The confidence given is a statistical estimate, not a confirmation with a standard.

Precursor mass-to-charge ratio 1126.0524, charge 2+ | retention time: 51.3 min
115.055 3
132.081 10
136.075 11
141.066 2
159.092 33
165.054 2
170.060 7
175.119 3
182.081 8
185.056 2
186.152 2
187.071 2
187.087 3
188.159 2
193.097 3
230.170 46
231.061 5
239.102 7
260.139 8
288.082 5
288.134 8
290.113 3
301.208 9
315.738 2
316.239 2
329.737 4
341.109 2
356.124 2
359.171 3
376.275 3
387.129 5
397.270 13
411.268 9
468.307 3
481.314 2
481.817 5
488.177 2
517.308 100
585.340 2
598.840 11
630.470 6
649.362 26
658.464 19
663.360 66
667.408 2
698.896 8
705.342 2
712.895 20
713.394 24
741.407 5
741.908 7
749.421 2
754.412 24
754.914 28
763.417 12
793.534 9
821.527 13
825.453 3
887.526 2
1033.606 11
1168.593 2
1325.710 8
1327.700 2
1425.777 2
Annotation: 182.081 y1 +Y, 239.102 y2 +G, 301.208 b1 +[+229.1629]-A, 658.464 b2 +K[+229.1629], 821.527 b3 +Y, 1033.606 b5 +PD, 1325.710 b7 +YE, 663.360 b7^2, 712.895 b8^2 +V, 763.417 b9^2 +T, 754.412 b9-H2O^2, 630.470 a2, 793.534 a3, 187.071 AD internal, 231.061 DD internal, 260.139 TW-CO internal, 288.082 DDG internal, 288.134 TW internal, 359.171 TWA internal, 488.177 WADD internal, 136.075 imm. Y, 159.092 imm. W, 230.170 tag ion, 713.394 b8^2 iso1, 754.914 b9-H2O^2 iso1
Hits:
* [+229.1629]-AK[+229.1629]YPDYEVTWADDGY (confidence 0.99)
Mods: a TMT 6/10/11-plex tag on the N-terminus and a TMT 6/10/11-plex tag on K2; Molecular formula: C99[13C]8H149N19[15N]2O32; Calculated monoisotopic mass: 2250.0887 Da; Error: +0.7 ppm; Matched intensity: 59%; Backbone bonds with an ion: 9 of 14; Source protein: 14 kDa phosphohistidine phosphatase (Phpt1, Q9DAK9); Position in protein: 110-124; Taxon: Mus musculus; Precursor neutral mass: 2250.090 Da

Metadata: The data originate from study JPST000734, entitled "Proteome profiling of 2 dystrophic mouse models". The sample was obtained from Mus musculus. Sample conditions: strain: C57BL/6 background; material: tibialis anterior muscle; health: mixed: healthy and Duchenne muscular dystrophy models; time: 16 weeks of age; multiplexed genotypes: wild type, mdx, mdx52 (3 mice each); fraction: IEF fraction 10. The proteins underwent trypsin digestion. Mass spectrometer: Q Exactive. Fragmentation method: HCD.